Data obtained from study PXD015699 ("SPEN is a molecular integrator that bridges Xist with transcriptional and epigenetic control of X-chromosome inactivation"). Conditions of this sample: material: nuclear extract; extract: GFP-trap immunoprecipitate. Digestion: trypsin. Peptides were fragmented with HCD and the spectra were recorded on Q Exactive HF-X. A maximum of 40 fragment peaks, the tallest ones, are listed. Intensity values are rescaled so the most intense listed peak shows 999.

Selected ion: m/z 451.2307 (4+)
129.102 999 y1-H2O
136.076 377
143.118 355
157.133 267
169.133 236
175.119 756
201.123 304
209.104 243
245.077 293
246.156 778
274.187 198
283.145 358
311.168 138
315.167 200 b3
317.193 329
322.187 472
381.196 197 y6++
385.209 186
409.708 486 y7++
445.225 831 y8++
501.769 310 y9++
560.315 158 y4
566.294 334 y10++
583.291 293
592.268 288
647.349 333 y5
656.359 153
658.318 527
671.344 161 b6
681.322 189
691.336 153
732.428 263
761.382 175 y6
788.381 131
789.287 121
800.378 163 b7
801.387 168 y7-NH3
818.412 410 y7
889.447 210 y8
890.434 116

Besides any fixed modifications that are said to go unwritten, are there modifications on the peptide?
No modifications to list.

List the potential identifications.
AKDLQDELAGNSEQRK
Est. probability: 0.99

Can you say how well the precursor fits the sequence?
Taking 451.2314 as the calculated m/z, the error equals -1.6 ppm.

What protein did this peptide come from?
Structural maintenance of chromosomes protein 3 (Smc3, Q9CW03), residues 309 to 324.

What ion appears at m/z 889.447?
m/z 889.447 is labelled y8, which refers to the last 8 residues (AGNSEQRK), charge 1+.